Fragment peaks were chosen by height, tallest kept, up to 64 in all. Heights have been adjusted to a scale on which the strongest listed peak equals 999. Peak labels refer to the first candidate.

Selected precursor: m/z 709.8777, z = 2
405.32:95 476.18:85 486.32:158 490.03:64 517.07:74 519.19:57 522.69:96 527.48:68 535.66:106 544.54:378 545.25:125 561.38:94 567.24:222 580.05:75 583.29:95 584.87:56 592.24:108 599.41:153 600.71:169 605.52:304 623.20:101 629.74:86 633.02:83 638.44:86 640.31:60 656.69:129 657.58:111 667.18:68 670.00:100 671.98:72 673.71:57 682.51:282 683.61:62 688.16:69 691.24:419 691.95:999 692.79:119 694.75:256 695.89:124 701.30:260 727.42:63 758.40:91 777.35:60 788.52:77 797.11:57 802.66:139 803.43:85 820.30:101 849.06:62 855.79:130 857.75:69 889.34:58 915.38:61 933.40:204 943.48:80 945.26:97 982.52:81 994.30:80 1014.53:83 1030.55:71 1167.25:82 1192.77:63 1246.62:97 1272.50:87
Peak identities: 405.32: y4, 476.18: y5, 486.32: b5, 599.41: b6, 605.52: y6, 691.95: y7, 692.79: y7 iso1, 727.42: b7, 820.30: y8, 915.38: y9-H2O, 933.40: y9, 943.48: b9, 1014.53: b10, 1272.50: b13
Top hit: VTTAILQSEANSGK, probability 99%
PTMs: none | Elemental formula: C59H103N17O23 | Precursor mass error: -0.3 ppm | Share of listed intensity explained: 32% | Protein match: Sucrose-phosphatase (KP509_13G044300, A0A8T2TF24) | Protein positions: 388-401 | Order taken from the database: V1-I5, N11-G13

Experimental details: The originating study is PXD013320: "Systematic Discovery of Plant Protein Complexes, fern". The biological source of the sample is Ceratopteris richardii. The sample: run type: fraction series; material: frond extract; extract: native extract, size exclusion chromatography. The protease used was trypsin. Spectra from Orbitrap Fusion. MS2 resolution: low (0.5 m/z tolerance).